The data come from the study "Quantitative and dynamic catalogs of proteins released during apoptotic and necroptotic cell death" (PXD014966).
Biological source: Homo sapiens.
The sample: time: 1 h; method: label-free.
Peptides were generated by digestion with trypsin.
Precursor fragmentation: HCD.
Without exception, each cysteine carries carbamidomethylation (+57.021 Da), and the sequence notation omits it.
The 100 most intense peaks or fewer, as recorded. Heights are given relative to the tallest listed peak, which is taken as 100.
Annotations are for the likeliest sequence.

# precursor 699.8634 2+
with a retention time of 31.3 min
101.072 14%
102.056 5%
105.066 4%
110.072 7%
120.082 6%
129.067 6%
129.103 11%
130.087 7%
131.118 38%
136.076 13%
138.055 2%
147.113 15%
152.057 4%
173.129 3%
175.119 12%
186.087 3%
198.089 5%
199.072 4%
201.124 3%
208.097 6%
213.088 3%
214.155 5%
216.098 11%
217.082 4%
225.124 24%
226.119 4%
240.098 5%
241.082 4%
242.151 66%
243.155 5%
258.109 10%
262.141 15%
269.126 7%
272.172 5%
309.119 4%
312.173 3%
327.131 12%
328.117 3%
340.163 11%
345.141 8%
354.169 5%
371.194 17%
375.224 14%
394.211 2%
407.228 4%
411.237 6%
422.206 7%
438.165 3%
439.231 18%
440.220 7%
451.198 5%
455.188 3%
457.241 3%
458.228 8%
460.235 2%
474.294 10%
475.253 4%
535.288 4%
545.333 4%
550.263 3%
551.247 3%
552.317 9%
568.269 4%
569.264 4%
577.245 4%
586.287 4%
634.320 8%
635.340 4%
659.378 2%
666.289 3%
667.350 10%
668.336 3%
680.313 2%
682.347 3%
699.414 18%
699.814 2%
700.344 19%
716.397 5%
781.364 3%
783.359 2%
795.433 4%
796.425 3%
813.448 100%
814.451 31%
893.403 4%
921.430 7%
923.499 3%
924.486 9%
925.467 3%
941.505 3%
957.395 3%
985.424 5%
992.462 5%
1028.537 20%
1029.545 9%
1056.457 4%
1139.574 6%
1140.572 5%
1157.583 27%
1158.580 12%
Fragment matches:
y1: 147.113
y2: 262.141
y3: 375.224
y4: 474.294
y5: 545.333
y6: 659.378
y7: 716.397
y8: 813.448
y8^2+: 407.228
y9: 941.505
y10: 1028.537
y11: 1157.583
b2: 242.151
b3: 371.194
b4: 458.228
b5: 586.287
y1-H2O: 129.103
y1-NH3: 130.087
y8-H2O: 795.433
y8-NH3: 796.425
y9-H2O: 923.499
y9-NH3: 924.486
y11-H2O: 1139.574
y12-H2O^2+: 634.320
b2-NH3: 225.124
b3-NH3: 354.169
b4-H2O: 440.220
b5-H2O: 568.269
b5-NH3: 569.264
a2: 214.155
int(NA): 186.087
int(SQ-H2O): 198.089
int(ES-H2O): 199.072
int(SQ): 216.098
int(ES): 217.082
int(QP): 226.119
int(QE-H2O): 240.098
int(QE): 258.109
int(PGN): 269.126
int(QES-H2O): 327.131
int(PGNA): 340.163
int(QES): 345.141
int(PGNAV): 439.231
int(PGNAVI): 552.317
imm. Q: 101.072
imm. E: 102.056
b2 13C: 243.155
y8 13C: 814.451
y10 13C: 1029.545
y11-H2O 13C: 1140.572
y11 13C: 1158.580
Putative IDs:
#1 LQESQPGNAVIDK | 99%
Elemental formula: C59H99N17O22; Calculated mass: 1397.7151 Da; Precursor error: -2.0 ppm; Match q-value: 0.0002; Observed mass: 1397.712 Da; Residues whose order the peaks leave open: L1-Q2